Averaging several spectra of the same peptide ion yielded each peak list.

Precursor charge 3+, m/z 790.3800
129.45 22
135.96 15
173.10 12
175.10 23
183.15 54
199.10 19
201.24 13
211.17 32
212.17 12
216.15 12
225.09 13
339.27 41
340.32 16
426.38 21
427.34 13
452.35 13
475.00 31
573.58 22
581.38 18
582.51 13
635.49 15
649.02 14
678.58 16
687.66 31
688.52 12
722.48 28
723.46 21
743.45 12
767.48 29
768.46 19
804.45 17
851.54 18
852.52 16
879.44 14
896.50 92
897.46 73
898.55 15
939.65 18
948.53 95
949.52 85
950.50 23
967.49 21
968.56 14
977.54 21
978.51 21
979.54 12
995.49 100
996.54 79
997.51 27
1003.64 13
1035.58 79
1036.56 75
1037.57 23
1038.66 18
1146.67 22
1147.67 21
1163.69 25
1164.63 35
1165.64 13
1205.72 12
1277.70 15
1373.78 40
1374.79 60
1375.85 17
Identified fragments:
175.10: y1 +R
635.49: y5
722.48: y6 +S
851.54: y7 +E
426.38: y7 2+
948.53: y8 +P
475.00: y8 2+
1035.58: y9 +S
1164.63: y10 +Q[Deamidated]
1277.70: y11 +L
1374.79: y12 +P
687.66: y12 2+
225.09: b2 +HS
452.35: b4 +LN
581.38: b5 +E
767.48: b7 +GE
896.50: b8 +E
995.49: b9 +V
1205.72: b11 +PL
879.44: b8-NH3
977.54: b9-H2O
967.49: a9
996.54: b9 isotope
1165.64: y10 isotope
1375.85: y12 isotope
Candidates, best first:
* HSLNEGEEVPLQ[Deamidated]SPESLEAFR: firm, 98%
Molecular formula: C102H157N27O38 | Calculated mass: 2368.1183 Da | Intensity explained: 48% | Bonds covered: 14 of 20

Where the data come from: Source species: Zea mays. Fragmentation used: HCD. MS2 resolution: low (0.5 m/z tolerance).